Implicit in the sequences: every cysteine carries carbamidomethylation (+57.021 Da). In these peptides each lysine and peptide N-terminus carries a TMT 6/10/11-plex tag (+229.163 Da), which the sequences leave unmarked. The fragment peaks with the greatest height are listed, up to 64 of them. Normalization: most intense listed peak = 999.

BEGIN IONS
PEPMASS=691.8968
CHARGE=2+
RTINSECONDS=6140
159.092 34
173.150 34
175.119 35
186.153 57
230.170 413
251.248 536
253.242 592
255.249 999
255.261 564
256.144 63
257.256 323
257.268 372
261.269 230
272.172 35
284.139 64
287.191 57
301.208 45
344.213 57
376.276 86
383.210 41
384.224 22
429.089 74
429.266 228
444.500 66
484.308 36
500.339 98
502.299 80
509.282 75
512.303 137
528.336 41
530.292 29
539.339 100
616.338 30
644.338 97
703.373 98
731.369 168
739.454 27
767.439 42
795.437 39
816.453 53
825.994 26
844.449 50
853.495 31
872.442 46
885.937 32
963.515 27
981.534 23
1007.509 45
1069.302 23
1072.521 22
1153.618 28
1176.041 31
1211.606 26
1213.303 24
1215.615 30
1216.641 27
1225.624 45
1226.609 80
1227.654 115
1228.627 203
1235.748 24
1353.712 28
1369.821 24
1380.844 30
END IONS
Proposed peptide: GGWNSIYK - fairly high
PTMs: only the fixed ones | Elemental formula: C59[13C]8H101N13[15N]2O16 | Mass error: +2.2 ppm | Share of listed intensity explained: 20% | Precursor neutral mass: 1381.779 Da | Order not shown by the fragments: none
What each peak is: 376.276 is y1; 539.339 is y2; 739.454 is y4; 853.495 is y5; 287.191 is b1; 344.213 is b2; 530.292 is b3; 644.338 is b4; 731.369 is b5; 844.449 is b6; 1007.509 is b7; 502.299 is a3; 616.338 is a4; 703.373 is a5; 816.453 is a6; 159.092 is imm(W); 230.170 is cleaved tag

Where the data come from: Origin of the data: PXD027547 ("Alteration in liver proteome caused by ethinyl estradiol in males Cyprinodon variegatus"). Organism: Cyprinodon variegatus. Recorded for this sample: run type: fraction series; material: liver; sex: male; TMT mix: 5 ethinyl estradiol 100 ng/L pools and 5 solvent control (DMSO) pools; time: 7 days exposure. Protease for the digest: trypsin. Measured on LTQ Orbitrap Elite.